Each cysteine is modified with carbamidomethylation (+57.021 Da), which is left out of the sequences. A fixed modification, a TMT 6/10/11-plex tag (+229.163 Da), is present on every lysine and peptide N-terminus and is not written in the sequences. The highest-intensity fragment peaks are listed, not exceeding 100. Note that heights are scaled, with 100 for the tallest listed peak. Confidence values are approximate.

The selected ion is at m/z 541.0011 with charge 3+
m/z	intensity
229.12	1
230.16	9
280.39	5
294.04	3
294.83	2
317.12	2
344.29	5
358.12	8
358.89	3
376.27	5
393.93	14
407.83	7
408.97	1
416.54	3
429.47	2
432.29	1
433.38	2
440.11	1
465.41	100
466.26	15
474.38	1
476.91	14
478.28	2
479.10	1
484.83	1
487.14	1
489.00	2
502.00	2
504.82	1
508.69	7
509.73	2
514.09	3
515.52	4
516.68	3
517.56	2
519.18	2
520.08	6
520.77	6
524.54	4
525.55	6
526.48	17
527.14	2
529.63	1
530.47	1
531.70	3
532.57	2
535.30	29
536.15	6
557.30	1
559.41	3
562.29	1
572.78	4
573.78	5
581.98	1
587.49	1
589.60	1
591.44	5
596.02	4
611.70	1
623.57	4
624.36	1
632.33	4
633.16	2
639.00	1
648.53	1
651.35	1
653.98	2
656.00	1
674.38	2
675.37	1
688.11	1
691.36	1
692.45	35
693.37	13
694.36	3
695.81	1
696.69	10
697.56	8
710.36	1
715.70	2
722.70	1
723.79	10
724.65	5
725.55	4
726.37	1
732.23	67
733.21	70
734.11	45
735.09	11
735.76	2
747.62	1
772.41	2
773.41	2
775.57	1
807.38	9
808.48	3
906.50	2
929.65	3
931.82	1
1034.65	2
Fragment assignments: 358.12 is y1-H2O or b2 2+; 376.27 is y1; 465.41 is b4 2+; 535.30 is precursor-H2O 3+; 559.41 is a1; 572.78 is b6 2+; 591.44 is y3; 623.57 is b7 2+; 692.45 is y4; 693.37 is y4 13C; 807.38 is y5; 808.48 is y5 13C; 906.50 is y6; 929.65 is b4
Possible sequences:
1. KQVDTNTK	confident, 99%
PTMs: only the fixed ones | Elemental formula: C62[13C]12H128N15[15N]3O21 | Calculated monoisotopic mass: 1619.9815 Da | Error: -0.0 ppm | Intensity explained: 32% | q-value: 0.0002 | From protein: Signal-induced proliferation-associated 1-like protein 3 (SIPA1L3, O60292) | Neutral mass: 1619.981 Da

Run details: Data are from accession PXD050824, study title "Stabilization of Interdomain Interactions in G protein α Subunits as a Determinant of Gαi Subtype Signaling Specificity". Source organism: Homo sapiens. The protease here was trypsin. Tandem mass spectra were obtained on Orbitrap Fusion by means of CID fragmentation. Fragments were measured at unit resolution, so match them within 0.5 m/z.